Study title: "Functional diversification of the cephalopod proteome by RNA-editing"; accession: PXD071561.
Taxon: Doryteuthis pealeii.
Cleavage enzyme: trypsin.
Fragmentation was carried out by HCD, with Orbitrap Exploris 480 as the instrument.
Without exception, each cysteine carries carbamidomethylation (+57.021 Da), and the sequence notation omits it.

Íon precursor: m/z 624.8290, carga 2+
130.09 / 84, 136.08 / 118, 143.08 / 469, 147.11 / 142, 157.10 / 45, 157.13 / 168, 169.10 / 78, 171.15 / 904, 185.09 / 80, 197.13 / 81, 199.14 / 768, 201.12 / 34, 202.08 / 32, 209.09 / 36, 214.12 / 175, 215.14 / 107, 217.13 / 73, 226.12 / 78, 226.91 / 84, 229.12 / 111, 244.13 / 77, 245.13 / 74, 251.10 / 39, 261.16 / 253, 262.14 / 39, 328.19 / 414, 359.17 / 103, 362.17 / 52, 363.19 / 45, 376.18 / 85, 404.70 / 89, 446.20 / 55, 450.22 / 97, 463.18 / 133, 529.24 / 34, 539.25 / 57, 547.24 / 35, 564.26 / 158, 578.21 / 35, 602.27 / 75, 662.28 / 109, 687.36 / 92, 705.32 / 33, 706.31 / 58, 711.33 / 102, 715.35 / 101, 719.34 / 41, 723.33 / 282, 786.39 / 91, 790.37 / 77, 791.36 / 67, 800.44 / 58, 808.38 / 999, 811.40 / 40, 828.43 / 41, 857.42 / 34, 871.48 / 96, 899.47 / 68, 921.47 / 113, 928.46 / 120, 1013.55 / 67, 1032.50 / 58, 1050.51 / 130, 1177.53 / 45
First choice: VVEIPFNSTN[Deamidated]K (prob. 95%)
Formula: C56H89N13O19; Calculated monoisotopic mass: 1247.6398 Da; Mass error: +2.9 ppm; Bonds covered: 9 of 10; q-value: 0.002; Residues whose order the peaks leave open: none
Interpreted peaks:
130.09 / 84 y1-NH3, 136.08 / 118 unassigned, 143.08 / 469 unassigned, 147.11 / 142 y1, 157.10 / 45 unassigned, 157.13 / 168 unassigned, 169.10 / 78 unassigned, 171.15 / 904 a2, 185.09 / 80 unassigned, 197.13 / 81 unassigned, 199.14 / 768 b2, 201.12 / 34 internal-VE-CO, 202.08 / 32 internal-NS, 209.09 / 36 unassigned, 214.12 / 175 unassigned, 215.14 / 107 unassigned, 217.13 / 73 internal-PF-CO, 226.12 / 78 unassigned, 226.91 / 84 unassigned, 229.12 / 111 internal-VE, 244.13 / 77 y2-H2O, 245.13 / 74 internal-PF, 251.10 / 39 unassigned, 261.16 / 253 unassigned, 262.14 / 39 y2, 328.19 / 414 b3, 359.17 / 103 internal-PFN, 362.17 / 52 unassigned, 363.19 / 45 y3, 376.18 / 85 unassigned, 404.70 / 89 y7++, 446.20 / 55 internal-PFNS, 450.22 / 97 y4, 463.18 / 133 unassigned, 529.24 / 34 unassigned, 539.25 / 57 unassigned, 547.24 / 35 unassigned, 564.26 / 158 y5, 578.21 / 35 unassigned, 602.27 / 75 unassigned, 662.28 / 109 internal-PFNSTN[Deamidated], 687.36 / 92 unassigned, 705.32 / 33 unassigned, 706.31 / 58 unassigned, 711.33 / 102 y6, 715.35 / 101 unassigned, 719.34 / 41 unassigned, 723.33 / 282 unassigned, 786.39 / 91 unassigned, 790.37 / 77 y7-H2O, 791.36 / 67 y7-NH3, 800.44 / 58 unassigned, 808.38 / 999 y7, 811.40 / 40 unassigned, 828.43 / 41 unassigned, 857.42 / 34 unassigned, 871.48 / 96 unassigned, 899.47 / 68 unassigned, 921.47 / 113 y8, 928.46 / 120 unassigned, 1013.55 / 67 unassigned, 1032.50 / 58 y9-H2O, 1050.51 / 130 y9, 1177.53 / 45 unassigned